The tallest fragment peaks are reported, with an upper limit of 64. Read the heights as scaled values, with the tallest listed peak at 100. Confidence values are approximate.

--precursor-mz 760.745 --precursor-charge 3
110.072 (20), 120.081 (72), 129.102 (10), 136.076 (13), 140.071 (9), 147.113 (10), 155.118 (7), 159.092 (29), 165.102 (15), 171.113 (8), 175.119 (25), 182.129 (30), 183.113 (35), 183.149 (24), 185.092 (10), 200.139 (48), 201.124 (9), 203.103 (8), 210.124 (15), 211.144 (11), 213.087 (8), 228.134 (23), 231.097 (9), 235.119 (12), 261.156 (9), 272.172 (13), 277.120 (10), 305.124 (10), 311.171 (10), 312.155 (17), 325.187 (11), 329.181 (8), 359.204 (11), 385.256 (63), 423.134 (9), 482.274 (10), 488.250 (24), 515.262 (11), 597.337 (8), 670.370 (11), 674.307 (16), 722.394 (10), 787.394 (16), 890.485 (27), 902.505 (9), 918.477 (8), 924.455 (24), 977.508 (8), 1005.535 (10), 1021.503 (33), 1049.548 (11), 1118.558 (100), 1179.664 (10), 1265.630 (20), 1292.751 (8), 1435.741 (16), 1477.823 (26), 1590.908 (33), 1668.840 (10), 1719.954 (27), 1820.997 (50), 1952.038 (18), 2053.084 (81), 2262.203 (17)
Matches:
* QVTMTELNAIIGQQRPDLPR (firm)
Mods: none; Formula: C97H166N30O31S; Monoisotopic mass: 2279.2056 Da; Matched intensity: 49%; Precursor neutral mass: 2279.213 Da; Order not fixed by the main ion series: Q1-V2, N8-A9, I11-R15, P16-D17
Ions assigned: y_1 (175.119) | y_2 (272.172) | y_3 (385.256) | y_5 (597.337) | y_10 (1179.664) | y_11 (1292.751) | y_13 (1477.823) | y_14 (1590.908) | y_15 (1719.954) | y_16 (1820.997) | y_17 (1952.038) | y_18 (2053.084) | b_2 (228.134) | b_3 (329.181) | y_4-H2O (482.274) | y_9-NH3 (1049.548) | b_2-H2O (210.124) | b_3-H2O (311.171) | b_3-NH3 (312.155) | a_2 (200.139) | internal IG (171.113) | internal VT-H2O (183.113) | internal LP-CO (183.149) | internal PD-CO (185.092) | internal VT (201.124) | internal TE-CO (203.103) | internal LP (211.144) | internal PD (213.087) | internal TE (231.097)

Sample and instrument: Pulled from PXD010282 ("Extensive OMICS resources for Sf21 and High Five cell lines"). Species in the dataset: Spodoptera frugiperda and Trichoplusia ni. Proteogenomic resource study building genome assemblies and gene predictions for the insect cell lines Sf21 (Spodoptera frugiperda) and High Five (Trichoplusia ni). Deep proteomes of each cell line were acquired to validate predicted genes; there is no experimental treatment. Experimental condition: strain: Sf21; material: cells; extract: tryptic peptides, high pH reversed-phase prefractionated; method: MaxQuant Andromeda peak list, HCD FTMS. Digestion enzyme: trypsin. Fragments with a clear isotope pattern were recalculated as singly charged ions.